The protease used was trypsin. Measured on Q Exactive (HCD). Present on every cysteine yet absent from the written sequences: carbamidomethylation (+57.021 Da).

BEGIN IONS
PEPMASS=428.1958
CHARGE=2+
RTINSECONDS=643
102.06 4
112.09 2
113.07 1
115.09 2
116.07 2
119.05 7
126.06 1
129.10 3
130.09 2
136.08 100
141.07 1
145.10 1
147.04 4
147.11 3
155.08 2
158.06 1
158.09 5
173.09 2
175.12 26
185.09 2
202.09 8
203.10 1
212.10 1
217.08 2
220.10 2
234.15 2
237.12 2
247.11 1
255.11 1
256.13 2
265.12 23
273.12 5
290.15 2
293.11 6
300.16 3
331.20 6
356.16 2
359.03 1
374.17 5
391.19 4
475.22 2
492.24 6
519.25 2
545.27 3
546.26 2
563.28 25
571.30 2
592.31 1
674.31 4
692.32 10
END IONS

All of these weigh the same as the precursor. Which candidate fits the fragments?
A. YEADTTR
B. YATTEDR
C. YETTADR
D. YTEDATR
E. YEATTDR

YEATTDR, candidate E. The number of matched b and y ions is 5 for A, 3 for B, 5 for C, 3 for D and 7 for E.

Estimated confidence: 99%
Identified fragments: {"102.06": "imm(E)", "112.09": "imm(R-NH3)", "136.08": "imm(Y)", "145.10": "int(AT-CO)", "155.08": "int(AT-H2O)", "158.09": "y1-NH3", "173.09": "int(AT)", "175.12": "y1", "185.09": "int(TT-H2O)", "203.10": "int(TT)", "217.08": "int(TD)", "265.12": "a2", "273.12": "y2-NH3", "290.15": "y2", "293.11": "b2", "374.17": "y3-NH3", "391.19": "y3", "475.22": "y4-NH3", "492.24": "y4", "545.27": "y5-H2O", "563.28": "y5", "674.31": "y6-H2O", "692.32": "y6"}